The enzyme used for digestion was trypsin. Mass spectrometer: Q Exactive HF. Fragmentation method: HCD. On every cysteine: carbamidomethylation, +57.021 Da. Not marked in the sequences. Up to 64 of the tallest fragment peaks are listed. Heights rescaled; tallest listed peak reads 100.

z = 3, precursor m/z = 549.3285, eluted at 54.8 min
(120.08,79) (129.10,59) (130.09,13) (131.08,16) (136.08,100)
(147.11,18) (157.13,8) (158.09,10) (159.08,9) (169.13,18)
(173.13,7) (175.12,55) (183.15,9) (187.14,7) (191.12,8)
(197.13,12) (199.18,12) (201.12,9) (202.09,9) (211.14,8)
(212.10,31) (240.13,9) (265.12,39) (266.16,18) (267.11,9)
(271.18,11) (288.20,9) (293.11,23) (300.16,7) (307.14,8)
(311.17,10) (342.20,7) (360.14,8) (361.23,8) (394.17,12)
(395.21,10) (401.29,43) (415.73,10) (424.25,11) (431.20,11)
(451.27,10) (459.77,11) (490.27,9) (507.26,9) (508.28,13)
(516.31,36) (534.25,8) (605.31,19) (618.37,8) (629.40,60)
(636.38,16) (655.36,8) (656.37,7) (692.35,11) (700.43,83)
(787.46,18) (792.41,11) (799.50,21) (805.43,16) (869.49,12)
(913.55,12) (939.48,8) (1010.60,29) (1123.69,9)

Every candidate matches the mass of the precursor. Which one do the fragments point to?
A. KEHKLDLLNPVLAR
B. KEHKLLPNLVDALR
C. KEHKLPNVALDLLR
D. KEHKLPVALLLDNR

Chosen: C (KEHKLPNVALDLLR). Matches among the b and y ions: 5 for A, 6 for B, 13 for C and 6 for D.

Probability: 0.99
Matched peaks: y1-NH3+ (158.09); y1+ (175.12); b2-H2O+ (240.13); y2-NH3+ (271.18); y2+ (288.20); internal ALD (300.16); internal PNV (311.17); internal LDL (342.20); b3+ (395.21); y3+ (401.29); b7-NH3++ (415.73); b7++ (424.25); y4+ (516.31); b5-H2O+ (618.37); y5+ (629.40); b5+ (636.38); y6+ (700.43); y7+ (799.50); y8+ (913.55); y9+ (1010.60); y10+ (1123.69)